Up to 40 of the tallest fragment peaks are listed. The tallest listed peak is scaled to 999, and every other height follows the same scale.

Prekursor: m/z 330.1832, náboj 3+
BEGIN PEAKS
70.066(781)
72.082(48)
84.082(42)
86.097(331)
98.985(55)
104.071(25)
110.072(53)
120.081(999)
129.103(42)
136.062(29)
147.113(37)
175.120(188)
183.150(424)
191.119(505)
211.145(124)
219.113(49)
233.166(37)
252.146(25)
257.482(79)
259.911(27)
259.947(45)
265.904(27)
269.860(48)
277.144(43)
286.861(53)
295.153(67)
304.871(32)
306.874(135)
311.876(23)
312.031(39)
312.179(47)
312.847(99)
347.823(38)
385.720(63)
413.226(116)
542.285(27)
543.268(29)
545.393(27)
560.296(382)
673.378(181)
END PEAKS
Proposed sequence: AFPLFTHR (firm)
Elemental formula: C48H69N13O10
Share of listed intensity explained: 82%
Source protein: Probable aminopeptidase NPEPL1 (NPEPL1, Q8NDH3)
Organism: Homo sapiens
Measured neutral mass: 987.528 Da
Stretches of unproven order: A1-F2
Peak identities:
70.066 → immonium P
86.097 → immonium L/I
110.072 → immonium H
120.081 → immonium F
175.120 → y1
183.150 → internal-PL-CO
191.119 → a2
211.145 → internal-PL
219.113 → b2
257.482 → y6^3
295.153 → y2-NH3
312.179 → y2
385.720 → y6^2
413.226 → y3
542.285 → y4-H2O
543.268 → y4-NH3
560.296 → y4
673.378 → y5

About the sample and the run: Organism of origin: Homo sapiens. Proteolytic enzyme: trypsin. For these spectra the fragmentation method was HCD.